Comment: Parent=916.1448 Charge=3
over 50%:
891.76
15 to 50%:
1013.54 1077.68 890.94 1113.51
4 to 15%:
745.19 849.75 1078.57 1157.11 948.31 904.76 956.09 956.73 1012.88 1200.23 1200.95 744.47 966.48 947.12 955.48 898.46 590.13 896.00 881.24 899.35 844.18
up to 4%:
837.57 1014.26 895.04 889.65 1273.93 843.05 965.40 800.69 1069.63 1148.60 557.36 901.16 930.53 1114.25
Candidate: SLFSSAENEPPVPLVGN[+0.9840]WRPPQPVK
Estimated probability: 35%
Could also be: SLFSSAENEPPVPLVGNWRPPQ[+0.9840]PVK (25%); SLFSSAEN[+0.9840]EPPVPLVGNWRPPQPVK (15%)
Neutral mass: 2745.413 Da
Peak identities (top candidate): y16++ (891.76), y18++ (1013.54), y19++ (1077.68), y20++ (1113.51), y13++ (745.19), y23+++ (849.75), b9-NH3 (948.31), y17++ (956.09), y22++ (1200.23), y23++ (1273.93), y15++ (843.05), b9 (965.40)

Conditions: The sample was sourced from Mus musculus. Cleaved with trypsin. Measured on LTQ Orbitrap Elite (CID). Fragment masses are of low resolution, good to about 0.5 m/z.